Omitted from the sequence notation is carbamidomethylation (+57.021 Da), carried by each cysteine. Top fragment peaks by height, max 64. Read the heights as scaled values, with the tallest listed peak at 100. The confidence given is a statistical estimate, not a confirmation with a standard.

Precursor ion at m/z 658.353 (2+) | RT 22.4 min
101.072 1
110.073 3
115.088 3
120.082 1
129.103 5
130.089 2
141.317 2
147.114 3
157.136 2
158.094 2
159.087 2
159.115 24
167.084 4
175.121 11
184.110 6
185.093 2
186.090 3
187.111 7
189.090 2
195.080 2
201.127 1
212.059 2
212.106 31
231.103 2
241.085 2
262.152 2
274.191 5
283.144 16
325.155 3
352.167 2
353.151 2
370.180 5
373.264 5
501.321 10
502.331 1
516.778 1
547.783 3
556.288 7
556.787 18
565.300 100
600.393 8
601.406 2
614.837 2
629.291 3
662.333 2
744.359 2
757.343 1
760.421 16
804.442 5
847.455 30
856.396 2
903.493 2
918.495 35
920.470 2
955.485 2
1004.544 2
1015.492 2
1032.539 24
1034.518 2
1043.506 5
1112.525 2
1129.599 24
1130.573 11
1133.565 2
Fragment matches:
y1	175.121
y2	274.191
y3	373.264
y4	501.321
y5	600.393
y6	760.421
y7	847.455
y8	918.495
y9	1032.539
y9 2+	516.778
y10	1129.599
y10 2+	565.300
y11 2+	614.837
b2	187.111
y1-NH3	158.094
y10-H2O 2+	556.288
y10-NH3 2+	556.787
a2	159.115
int. PN-CO	184.110
int. NA	186.090
int. PN	212.106
int. PNA	283.144
int. PNAS	370.180
imm(Q)	101.072
Proposed sequence: SVPNASCVQVVR
Probability: 0.99
Share of listed intensity explained: 80%; Protein match: Pre-mRNA-processing factor 19 (PRPF19, Q9UMS4); Protein's organism: Homo sapiens; Neutral mass: 1314.691 Da; Cleavage: one end was not made by the enzyme

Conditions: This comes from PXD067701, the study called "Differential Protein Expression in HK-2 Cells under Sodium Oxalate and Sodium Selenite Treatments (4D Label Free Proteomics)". Derived from Homo sapiens. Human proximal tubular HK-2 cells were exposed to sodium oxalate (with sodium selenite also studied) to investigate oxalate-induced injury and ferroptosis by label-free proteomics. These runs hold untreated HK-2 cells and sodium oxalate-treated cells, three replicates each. Sample conditions: strain: HK-2; material: cells; treatment: sodium oxalate. Digestion of the proteins employed trypsin. Instrument = Q Exactive; fragmentation = HCD.